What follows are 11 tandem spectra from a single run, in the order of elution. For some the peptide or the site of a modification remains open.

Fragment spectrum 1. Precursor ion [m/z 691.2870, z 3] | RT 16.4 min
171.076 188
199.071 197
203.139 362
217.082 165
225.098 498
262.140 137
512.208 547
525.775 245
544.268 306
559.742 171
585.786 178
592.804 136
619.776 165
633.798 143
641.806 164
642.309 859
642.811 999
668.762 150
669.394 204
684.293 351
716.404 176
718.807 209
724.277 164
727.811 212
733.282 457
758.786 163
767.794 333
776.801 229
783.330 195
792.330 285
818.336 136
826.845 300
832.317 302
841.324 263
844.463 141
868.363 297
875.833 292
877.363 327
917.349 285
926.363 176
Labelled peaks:
512.208,b5+
225.098,b2+
733.282,b12++
203.139,y2+
684.293,b12-H3PO4++
767.794,b13-H2O++
832.317,b14-H2O++
875.833,b15-H2O++
792.330,b14-H3PO4++
841.324,b14++
776.801,b13++
727.811,b13-H3PO4++
199.071,internal-TD-H2O
926.363,b16-H2O++
619.776,b11-H3PO4++
217.082,internal-TD
724.277,b12-H2O++
668.762,b11++
Top hit: HSATDKRDS(+79.97)EEESESTAL
Confidence in the match: 85%
Other possibilities: anything else (15%)
PTMs: phosphorylation on S9 | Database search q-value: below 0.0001 | Protein: Rho GTPase-activating protein 44 (Arhgap44, Q5SSM3) | Precursor neutral mass: 2070.839 Da

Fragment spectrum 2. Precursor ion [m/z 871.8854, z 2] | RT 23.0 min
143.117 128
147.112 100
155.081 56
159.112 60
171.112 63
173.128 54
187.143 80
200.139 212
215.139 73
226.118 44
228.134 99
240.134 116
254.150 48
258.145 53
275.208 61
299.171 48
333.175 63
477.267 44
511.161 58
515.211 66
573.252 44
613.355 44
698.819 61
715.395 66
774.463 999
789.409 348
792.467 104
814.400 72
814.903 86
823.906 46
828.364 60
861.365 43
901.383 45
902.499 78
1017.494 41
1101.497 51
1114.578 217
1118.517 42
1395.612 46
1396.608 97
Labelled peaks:
789.409,y7+
1114.578,y10+
147.112,y1+
187.143,a2+
902.499,y8+
215.139,b2+
515.211,internal-PSQSD
275.208,y2+
477.267,y4+
Top hit: LTS(+79.97)SC(+57.02)PDLPSQSDKK
Confidence in the match: 55%
Other possibilities: LTSS(+79.97)C(+57.02)PDLPSQSDKK (40%)
These differ only in where the modification sits.
Protein: Syntaxin-17 (Stx17, Q9D0I4) | Precursor neutral mass: 1741.756 Da

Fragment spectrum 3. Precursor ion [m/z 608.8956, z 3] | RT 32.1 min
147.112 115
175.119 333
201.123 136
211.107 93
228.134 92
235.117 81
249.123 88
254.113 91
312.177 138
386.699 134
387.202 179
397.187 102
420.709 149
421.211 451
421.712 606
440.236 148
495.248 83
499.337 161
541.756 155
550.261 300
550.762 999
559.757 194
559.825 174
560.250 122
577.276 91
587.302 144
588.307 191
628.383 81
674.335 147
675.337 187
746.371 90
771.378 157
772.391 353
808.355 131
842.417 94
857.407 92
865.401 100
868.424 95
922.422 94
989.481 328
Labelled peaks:
499.337,y4+
147.112,y1+
628.383,y5+
Top hit: S(+79.97)SDWS(+79.97)SEEEEPVRK
Confidence in the match: 15%
Other possibilities: S(+79.97)S(+79.97)DWSSEEEEPVRK (10%); SS(+79.97)DWS(+79.97)SEEEEPVRK (10%); S(+79.97)SDWSS(+79.97)EEEEPVRK (10%); anything else (55%)
These differ only in where the modification sits.
Precursor neutral mass: 1823.665 Da

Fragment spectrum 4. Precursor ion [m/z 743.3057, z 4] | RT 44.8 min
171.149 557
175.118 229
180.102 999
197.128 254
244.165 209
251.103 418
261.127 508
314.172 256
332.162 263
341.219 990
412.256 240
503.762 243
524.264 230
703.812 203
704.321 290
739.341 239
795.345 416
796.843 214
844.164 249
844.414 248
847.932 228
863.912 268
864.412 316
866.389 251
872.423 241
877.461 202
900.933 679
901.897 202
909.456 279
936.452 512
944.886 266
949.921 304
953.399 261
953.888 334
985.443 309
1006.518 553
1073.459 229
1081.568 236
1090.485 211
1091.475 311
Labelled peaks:
171.149,a2+
953.399,y18-H3PO4++
314.172,b3+
412.256,y4+
739.341,y14++
524.264,y10++
796.843,y15++
703.812,y13++
Top hit: VVDYSQFQES(+79.97)DDADEDYGRDSGPPAK
Confidence in the match: 45%
Other possibilities: VVDY(+79.97)SQFQESDDADEDYGRDSGPPAK (30%); VVDYS(+79.97)QFQESDDADEDYGRDSGPPAK (15%)
These differ only in where the modification sits.
Protein: Nuclear ubiquitous casein and cyclin-dependent kinase substrate 1 (Nucks1, Q80XU3) | Precursor neutral mass: 2969.194 Da

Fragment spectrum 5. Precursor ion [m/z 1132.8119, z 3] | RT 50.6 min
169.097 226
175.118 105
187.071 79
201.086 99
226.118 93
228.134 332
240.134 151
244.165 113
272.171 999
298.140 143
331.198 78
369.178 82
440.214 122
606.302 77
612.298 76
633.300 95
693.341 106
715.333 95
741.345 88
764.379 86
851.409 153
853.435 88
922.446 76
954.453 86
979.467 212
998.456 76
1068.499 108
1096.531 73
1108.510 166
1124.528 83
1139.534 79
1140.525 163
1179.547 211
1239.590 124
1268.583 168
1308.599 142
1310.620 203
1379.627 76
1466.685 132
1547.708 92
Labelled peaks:
272.171,y2+
228.134,b2+
175.118,y1+
633.300,internal-PVSHPD
606.302,y5-NH3+
Top hit: VQIPVSHPDPEPVSDNEDDS(+79.97)YDEEVHDPR
Confidence in the match: 15%
Other possibilities: VQIPVS(+79.97)HPDPEPVSDNEDDSYDEEVHDPR (15%); VQIPVSHPDPEPVS(+79.97)DNEDDSYDEEVHDPR (15%); VQIPVSHPDPEPVSDNEDDSY(+79.97)DEEVHDPR (10%); anything else (45%)
These differ only in where the modification sits.
Precursor neutral mass: 3395.414 Da

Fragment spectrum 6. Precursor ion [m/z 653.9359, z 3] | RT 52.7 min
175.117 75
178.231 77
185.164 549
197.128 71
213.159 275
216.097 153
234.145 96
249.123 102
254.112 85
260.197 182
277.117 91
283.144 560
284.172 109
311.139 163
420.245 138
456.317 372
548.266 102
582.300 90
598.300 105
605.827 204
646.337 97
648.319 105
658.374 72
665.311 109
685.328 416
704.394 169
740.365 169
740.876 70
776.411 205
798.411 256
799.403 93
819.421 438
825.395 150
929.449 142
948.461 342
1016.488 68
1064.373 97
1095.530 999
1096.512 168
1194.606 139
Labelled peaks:
1095.530,y10-H3PO4+
685.328,y6+
798.411,y7+
740.365,y14-H3PO4++
216.097,b2+
929.449,y8+
284.172,y2+
648.319,y12-H3PO4++
598.300,y5+
548.266,y10-H3PO4++
Top hit: TNS(+79.97)PSISPS(+79.97)MLSNAEHK
Confidence in the match: 55%
Other possibilities: TNS(+79.97)PSIS(+79.97)PSMLSNAEHK (40%)
These differ only in where the modification sits.
Protein: Ataxin-2 (Atxn2, O70305) | Precursor neutral mass: 1958.786 Da
Probable co-eluting peptide: IVFEDGNISVSK, charge 2, m/z 654.35; its peaks: b2+ 213.159, y2+ 234.145, y4+ 420.245, y7+ 704.394, y8+ 819.421, y9+ 948.461, y11+ 1194.606

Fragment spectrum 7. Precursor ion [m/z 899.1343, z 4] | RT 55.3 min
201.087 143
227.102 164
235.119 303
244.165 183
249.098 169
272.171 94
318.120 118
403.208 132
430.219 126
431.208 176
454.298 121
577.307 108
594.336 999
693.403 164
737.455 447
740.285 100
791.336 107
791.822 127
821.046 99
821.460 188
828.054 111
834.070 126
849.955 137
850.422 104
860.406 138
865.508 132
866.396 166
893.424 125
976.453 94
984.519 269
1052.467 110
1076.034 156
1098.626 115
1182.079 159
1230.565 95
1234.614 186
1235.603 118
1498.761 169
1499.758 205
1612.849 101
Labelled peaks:
737.455,y7+
244.165,y2+
201.087,b2+
865.508,y9+
454.298,y4+
Top hit: AEEAAS(+79.97)ASADGDPSGEEEEPEVTSSDTGAPVSPLPK
Confidence in the match: 10%
Other possibilities: AEEAASASADGDPSGEEEEPEVTSS(+79.97)DTGAPVSPLPK (10%); AEEAASAS(+79.97)ADGDPSGEEEEPEVTSSDTGAPVSPLPK (10%); AEEAASASADGDPS(+79.97)GEEEEPEVTSSDTGAPVSPLPK (10%); anything else (60%)
These differ only in where the modification sits.
Precursor neutral mass: 3592.508 Da

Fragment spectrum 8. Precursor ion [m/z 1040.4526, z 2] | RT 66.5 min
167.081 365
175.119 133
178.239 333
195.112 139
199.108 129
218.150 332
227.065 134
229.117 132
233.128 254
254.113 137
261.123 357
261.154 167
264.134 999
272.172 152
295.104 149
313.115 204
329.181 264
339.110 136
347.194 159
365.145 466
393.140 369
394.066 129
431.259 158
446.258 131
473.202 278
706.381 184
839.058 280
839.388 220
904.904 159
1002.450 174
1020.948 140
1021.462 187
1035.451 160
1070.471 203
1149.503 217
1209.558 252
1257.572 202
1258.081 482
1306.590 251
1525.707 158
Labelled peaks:
329.181,b3+
1149.503,y9+
706.381,y6+
1002.450,b9+
347.194,y3+
446.258,y4+
Top hit: AKEAHRT(+79.97)GAY(+79.97)EYPVAEK
Confidence in the match: 85%
Other possibilities: anything else (15%)
PTMs: phosphorylation on T7 and phosphorylation on Y10 | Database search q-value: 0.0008 | Protein: Gap junction alpha-5 protein (Gja5, Q01231) | Precursor neutral mass: 2078.891 Da

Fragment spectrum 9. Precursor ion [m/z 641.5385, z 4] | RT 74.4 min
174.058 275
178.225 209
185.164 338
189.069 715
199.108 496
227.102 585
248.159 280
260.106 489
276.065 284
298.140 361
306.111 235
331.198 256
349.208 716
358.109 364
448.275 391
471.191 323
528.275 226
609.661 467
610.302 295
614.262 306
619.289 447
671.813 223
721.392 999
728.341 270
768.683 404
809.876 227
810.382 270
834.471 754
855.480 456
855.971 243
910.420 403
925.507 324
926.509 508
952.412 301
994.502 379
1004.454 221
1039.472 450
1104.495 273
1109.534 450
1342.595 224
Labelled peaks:
189.069,b2+
260.106,b3+
1039.472,y19++
768.683,y21+++
298.140,internal-APE
614.262,b7+
952.412,y9+
728.341,y13++
810.382,y14++ isotope
809.876,y14++
1342.595,y12+
671.813,y12++
Top hit: MGAPEAGMAEYLFDKHTLGHGDES
Confidence in the match: 90%
PTMs: none | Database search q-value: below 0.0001 | Protein: Ferritin heavy chain (Fth1, P09528) | Precursor neutral mass: 2562.125 Da

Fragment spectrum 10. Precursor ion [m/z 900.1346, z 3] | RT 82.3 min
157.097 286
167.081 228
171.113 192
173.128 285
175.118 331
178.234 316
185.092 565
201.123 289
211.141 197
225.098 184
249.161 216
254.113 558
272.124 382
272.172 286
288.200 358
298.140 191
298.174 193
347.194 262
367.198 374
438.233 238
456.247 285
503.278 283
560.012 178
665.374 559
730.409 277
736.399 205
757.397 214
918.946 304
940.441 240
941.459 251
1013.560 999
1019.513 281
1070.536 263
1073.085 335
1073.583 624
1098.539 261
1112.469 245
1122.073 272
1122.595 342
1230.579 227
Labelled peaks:
1013.560,y10+
1073.583,y21-H3PO4++ isotope
185.092,b2+
254.113,b3-H2O+
272.124,b3+
367.198,b4-H2O+
1073.085,y21-H3PO4++
201.123,internal-SL
157.097,a2+
456.247,b5+
173.128,internal-SL-CO
503.278,y5+
730.409,y7+
1122.073,y21++
347.194,y3+
1098.539,b21++
438.233,b5-H2O+
167.081,b2-H2O+
298.174,internal-PSL
171.113,internal-VA
Top hit: SPSLAPTQRLS(+79.97)PGEALPSVVQGVAEK
Confidence in the match: 85%
Other possibilities: anything else (15%)
PTMs: phosphorylation on S11 | Protein: Tensin-2 (Tns2, Q8CGB6) | Precursor neutral mass: 2697.382 Da

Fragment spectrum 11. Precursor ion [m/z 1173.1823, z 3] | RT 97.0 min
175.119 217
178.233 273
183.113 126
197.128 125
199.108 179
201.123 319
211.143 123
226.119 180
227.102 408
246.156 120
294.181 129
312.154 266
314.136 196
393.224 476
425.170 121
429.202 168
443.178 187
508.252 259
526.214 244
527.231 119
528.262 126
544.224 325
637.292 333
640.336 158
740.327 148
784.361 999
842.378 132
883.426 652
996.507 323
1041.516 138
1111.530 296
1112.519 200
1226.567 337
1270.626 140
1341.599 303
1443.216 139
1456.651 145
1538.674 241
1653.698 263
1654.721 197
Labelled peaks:
784.361,y6+
883.426,y7+
393.224,y3+
227.102,internal-PE
1226.567,y10+
637.292,y5+
544.224,internal-PESET
996.507,y8+
201.123,a2+
1341.599,y11+
1111.530,y9+
312.154,internal-PVD
1653.698,y14-H3PO4+
508.252,y4+
1538.674,y13-H3PO4+
175.119,y1+
314.136,internal-PES
443.178,internal-PESE
199.108,internal-TP
197.128,internal-VP
246.156,y2+
Top hit: EVPESETPVDTNLIELDT(+79.97)NDDDIVFEDFAR
Confidence in the match: 60%
Other possibilities: EVPESET(+79.97)PVDTNLIELDTNDDDIVFEDFAR (15%); EVPES(+79.97)ETPVDTNLIELDTNDDDIVFEDFAR (10%)
These differ only in where the modification sits.
Protein: Beta-arrestin-1 (Arrb1, Q8BWG8) | Precursor neutral mass: 3516.525 Da

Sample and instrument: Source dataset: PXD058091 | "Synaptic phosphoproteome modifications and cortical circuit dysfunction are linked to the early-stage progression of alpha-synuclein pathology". Species sampled: Mus musculus. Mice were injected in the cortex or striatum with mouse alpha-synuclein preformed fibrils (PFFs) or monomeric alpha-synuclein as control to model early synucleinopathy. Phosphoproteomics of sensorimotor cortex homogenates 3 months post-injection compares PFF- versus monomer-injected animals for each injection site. Recorded for this sample: strain: C57; material: sensorimotor cortex homogenate; treatment: alpha-synuclein preformed fibrils; time: 3 months post-injection; extract: phosphopeptide enrichment (PolyMAC). Enzyme: trypsin. Setup: Orbitrap Fusion Lumos, HCD.